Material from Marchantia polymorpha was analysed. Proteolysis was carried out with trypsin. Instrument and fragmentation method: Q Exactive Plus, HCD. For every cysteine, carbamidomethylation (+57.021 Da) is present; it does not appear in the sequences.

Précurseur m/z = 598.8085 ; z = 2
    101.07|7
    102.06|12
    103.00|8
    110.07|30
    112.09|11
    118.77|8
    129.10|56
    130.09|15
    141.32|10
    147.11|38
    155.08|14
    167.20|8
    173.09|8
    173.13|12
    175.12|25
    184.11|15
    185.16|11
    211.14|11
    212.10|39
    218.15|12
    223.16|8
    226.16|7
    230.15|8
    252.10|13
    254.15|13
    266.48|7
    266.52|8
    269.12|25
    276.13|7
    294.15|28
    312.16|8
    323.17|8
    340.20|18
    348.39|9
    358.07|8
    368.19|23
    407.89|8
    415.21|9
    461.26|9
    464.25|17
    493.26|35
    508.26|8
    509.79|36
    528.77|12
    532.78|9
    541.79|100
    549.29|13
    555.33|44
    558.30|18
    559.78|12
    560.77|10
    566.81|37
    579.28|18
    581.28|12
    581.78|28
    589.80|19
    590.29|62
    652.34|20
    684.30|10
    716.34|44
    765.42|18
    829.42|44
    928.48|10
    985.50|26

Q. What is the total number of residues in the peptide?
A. A total of 11 residues.

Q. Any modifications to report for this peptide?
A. Modified: yes (oxidation on M10).

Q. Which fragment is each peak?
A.
- 541.79: y10^2
- 590.29: prec-NH3^2
- 129.10: y1-H2O
- 716.34: y6
- 829.42: y7
- 212.10: b2
- 147.11: y1
- 566.81: prec-CH4SO^2
- 509.79: y10-CH4SO^2
- 493.26: y9^2
- 110.07: Imm-H
- 294.15: y2
- 985.50: y9
- 269.12: b3
- 368.19: b4
- 652.34: y6-CH4SO
- 589.80: prec-H2O^2
- 340.20: a4
- 765.42: y7-CH4SO
- 579.28: y5
- 464.25: y4
- 184.11: a2
- 130.09: y1-NH3
- 155.08: int PG
- 252.10: b3-NH3
- 254.15: int PGV
- 928.48: y8
- 461.26: y9-CH4SO^2
- 532.78: y10-H2O^2
- 415.21: y7^2
- 230.15: y2-CH4SO
- 276.13: y2-H2O

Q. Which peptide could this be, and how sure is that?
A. NPGVIHDAVM[Oxidation]K
Estimated confidence: 99%

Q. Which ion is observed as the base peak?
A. You are looking at y10^2 at m/z 541.79, which corresponds to the last 10 residues (PGVIHDAVMK), charge 2+.

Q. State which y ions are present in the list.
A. y1, y2, y4, y5, y6, y7, y8, y9 and y10.

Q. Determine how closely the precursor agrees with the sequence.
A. The calculated m/z equals 598.8082; accordingly, the error equals +0.4 ppm.

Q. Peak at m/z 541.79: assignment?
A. The ion observed at m/z 541.79 is y10^2. It represents the last 10 residues (PGVIHDAVMK), charge 2+.